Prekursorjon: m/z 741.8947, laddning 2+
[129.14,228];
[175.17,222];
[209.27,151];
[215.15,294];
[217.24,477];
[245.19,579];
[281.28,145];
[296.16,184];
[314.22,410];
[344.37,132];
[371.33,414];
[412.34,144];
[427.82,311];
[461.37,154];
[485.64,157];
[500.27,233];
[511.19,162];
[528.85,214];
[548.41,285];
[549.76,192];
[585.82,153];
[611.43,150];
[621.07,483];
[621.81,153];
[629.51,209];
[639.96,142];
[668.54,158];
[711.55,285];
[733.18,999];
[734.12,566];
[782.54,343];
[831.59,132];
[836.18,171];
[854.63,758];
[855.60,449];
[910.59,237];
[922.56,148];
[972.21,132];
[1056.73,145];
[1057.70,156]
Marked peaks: {"y1 +R": 175.17, "y3 +PV": 371.33, "y4 +E": 500.27, "y7 +PKE": 854.63, "y8++ +D": 485.64, "y9 +S": 1056.73, "y9++": 528.85, "y11++ +AL": 621.07, "b3 +EIA": 314.22, "b3-H2O": 296.16, "a2": 215.15, "y7++ or b8++": 427.82, "b6-H2O or y5-H2O": 611.43, "y5 or b6": 629.51, "p-H2O++": 733.18, "y7 M+1": 855.60}
Peptide: EIALSDPKEEPVR
Est. probability: 99%
Runners-up: n/a
PTMs: none
Elemental formula: C64H107N17O23
Calculated mass: 1481.7726 Da
Share of listed intensity explained: 51%
Protein match: Phosphomethylpyrimidine synthase (thiC, A0AAX3WLL3)
Protein's organism: Methylorubrum extorquens
Observed mass: 1481.775 Da
Stretches of unproven order: E1-I2, P7-E9, P11-V12

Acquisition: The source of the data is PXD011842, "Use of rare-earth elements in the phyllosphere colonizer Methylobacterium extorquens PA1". Source species: Methylorubrum extorquens PA1. Recorded for this sample: strain: PA1; material: bacterial cells. The digest was prepared with trypsin. Fragmentation: HCD; instrument: Orbitrap Fusion. Fragment m/z values are accurate only to about 0.5.